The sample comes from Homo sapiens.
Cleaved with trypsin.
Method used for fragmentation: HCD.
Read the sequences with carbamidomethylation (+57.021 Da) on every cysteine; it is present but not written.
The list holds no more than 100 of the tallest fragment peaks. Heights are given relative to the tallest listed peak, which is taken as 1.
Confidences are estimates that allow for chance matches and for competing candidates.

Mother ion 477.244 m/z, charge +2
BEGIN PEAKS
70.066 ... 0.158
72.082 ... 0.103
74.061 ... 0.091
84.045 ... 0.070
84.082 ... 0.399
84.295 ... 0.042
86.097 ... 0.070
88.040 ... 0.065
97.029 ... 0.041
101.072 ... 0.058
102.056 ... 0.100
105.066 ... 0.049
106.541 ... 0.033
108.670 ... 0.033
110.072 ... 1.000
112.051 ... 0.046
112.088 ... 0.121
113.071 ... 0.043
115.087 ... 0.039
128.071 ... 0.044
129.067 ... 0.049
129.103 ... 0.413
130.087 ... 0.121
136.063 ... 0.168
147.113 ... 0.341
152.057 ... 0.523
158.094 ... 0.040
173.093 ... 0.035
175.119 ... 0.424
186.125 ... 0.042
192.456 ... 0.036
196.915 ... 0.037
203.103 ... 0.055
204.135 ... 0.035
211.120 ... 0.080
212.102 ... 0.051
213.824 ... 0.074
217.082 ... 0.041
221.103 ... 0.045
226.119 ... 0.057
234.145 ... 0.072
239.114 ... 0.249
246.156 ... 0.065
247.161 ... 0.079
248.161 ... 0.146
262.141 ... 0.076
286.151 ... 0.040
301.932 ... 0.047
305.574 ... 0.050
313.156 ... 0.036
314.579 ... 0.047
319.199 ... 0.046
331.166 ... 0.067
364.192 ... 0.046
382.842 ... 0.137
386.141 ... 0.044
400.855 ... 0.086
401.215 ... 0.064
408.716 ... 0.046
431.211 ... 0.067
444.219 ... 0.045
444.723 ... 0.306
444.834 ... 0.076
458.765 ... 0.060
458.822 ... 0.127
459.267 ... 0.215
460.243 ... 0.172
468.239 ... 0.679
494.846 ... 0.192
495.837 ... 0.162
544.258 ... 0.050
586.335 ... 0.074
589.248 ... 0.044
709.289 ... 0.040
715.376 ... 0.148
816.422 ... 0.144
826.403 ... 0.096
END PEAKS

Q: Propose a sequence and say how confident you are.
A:
#1 HTEGKPER [strong]

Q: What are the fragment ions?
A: 70.066 immonium P, 74.061 immonium T, 84.045 immonium E-H2O, 84.082 immonium K-NH3, 102.056 immonium E, 110.072 immonium H, 112.088 immonium R-NH3, 158.094 y1-NH3, 175.119 y1, 211.120 a2, 221.103 b2-H2O, 239.114 b2, 286.151 y2-H2O, 401.215 y3, 408.716 y7++, 468.239 precursor-H2O++, 586.335 y5, 715.376 y6, 816.422 y7